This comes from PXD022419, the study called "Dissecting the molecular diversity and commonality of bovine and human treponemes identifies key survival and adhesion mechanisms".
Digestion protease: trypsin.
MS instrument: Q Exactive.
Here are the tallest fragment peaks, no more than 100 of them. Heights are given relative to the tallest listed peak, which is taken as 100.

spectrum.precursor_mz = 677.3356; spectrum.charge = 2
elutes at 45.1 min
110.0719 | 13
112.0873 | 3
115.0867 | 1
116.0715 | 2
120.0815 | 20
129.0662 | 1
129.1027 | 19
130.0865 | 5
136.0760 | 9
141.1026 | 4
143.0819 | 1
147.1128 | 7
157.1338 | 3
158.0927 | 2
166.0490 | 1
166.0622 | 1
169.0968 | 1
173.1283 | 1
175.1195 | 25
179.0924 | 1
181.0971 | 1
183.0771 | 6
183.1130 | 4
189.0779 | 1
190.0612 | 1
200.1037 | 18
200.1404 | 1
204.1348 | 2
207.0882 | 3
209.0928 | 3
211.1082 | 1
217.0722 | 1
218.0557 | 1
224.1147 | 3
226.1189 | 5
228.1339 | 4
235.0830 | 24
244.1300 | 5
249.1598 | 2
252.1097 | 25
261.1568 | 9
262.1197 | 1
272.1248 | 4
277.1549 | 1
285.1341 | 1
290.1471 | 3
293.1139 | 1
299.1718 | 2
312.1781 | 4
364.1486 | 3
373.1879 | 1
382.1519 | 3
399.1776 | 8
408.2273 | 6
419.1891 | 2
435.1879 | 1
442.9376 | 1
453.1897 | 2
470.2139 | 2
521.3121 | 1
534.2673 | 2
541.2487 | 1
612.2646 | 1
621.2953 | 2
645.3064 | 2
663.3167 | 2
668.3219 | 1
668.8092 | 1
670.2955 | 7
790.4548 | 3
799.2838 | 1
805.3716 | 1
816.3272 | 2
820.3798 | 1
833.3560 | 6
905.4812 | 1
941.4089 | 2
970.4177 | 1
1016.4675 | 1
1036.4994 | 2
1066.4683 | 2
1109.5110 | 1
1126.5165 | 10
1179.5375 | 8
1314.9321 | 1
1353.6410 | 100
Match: NHFAAEYIFNK, almost certain
Modified residues: none | Molecular formula: C64H88N16O17 | Precursor mass error: +3.9 ppm | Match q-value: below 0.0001 | Source protein: Aldehyde-alcohol dehydrogenase (adhE, A0A0B7H3C5) | Precursor neutral mass: 1352.657 Da | Stretches of unproven order: N1-H2
Peak identities: immonium H at 110.0719; immonium F at 120.0815; y(1)-H2O at 129.1027; y(1)-NH3 at 130.0865; immonium Y at 136.0760; y(1) at 147.1128; a(2) at 224.1147; b(2)-NH3 at 235.0830; y(2)-NH3 at 244.1300; b(2) at 252.1097; y(2) at 261.1568; b(5)-H2O^2+ at 262.1197; int(AAE) at 272.1248; int(AEY) at 364.1486; b(3)-NH3 at 382.1519; b(3) at 399.1776; y(3) at 408.2273; int(AAEY) at 435.1879; b(4)-NH3 at 453.1897; b(4) at 470.2139; y(4) at 521.3121; b(5) at 541.2487; prec-H2O^2+ at 668.3219; prec-NH3^2+ at 668.8092; b(6) at 670.2955; b(7)-NH3 at 816.3272; b(7) at 833.3560